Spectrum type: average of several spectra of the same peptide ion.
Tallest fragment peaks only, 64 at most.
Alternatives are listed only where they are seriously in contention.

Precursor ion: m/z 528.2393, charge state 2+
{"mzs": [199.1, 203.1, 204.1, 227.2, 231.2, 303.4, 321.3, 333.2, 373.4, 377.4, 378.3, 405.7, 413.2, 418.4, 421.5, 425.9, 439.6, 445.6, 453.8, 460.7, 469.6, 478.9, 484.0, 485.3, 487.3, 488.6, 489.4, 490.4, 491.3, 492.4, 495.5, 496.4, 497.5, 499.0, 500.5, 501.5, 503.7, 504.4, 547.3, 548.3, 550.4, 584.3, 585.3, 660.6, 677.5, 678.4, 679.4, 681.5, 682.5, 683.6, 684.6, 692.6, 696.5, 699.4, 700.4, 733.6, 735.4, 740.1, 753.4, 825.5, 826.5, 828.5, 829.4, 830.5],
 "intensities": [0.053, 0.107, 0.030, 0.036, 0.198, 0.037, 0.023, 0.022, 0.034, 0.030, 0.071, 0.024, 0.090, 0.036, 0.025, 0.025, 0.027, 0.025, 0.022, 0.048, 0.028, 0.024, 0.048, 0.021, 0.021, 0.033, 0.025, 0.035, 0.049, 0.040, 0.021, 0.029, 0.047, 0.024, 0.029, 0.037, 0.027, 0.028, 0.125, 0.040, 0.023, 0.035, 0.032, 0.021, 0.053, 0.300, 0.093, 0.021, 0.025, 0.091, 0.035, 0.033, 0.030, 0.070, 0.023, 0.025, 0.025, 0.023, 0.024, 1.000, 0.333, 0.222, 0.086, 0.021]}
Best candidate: TEFMEDVGK (0.99)
Modified residues: none
Calculated mass: 1054.4641 Da
Share of listed intensity explained: 58%
Bond coverage: 5 of 8
Protein's organism: Schizosaccharomyces pombe
Residues whose order the peaks leave open: T1-E2, V7-K9
Labelled peaks:
| m/z | ion |
|---|---|
| 825.5 | y7 |
| 826.5 | y7 isotope |
| 678.4 | y6 |
| 231.2 | b2 |
| 547.3 | y5 |
| 203.1 | a2 |
| 679.4 | y6 isotope |
| 413.2 | y7(2+) |
| 378.3 | b3 |
| 491.3 | b4-H2O |
| 548.3 | y5 isotope |
| 303.4 | y3 |
| 418.4 | y4 |
| 735.4 | b6-H2O |
| 753.4 | b6 |

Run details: Source organism: Schizosaccharomyces pombe. The experiment used CID for fragmentation. Low-resolution MS/MS; allow 0.5 m/z on fragment masses.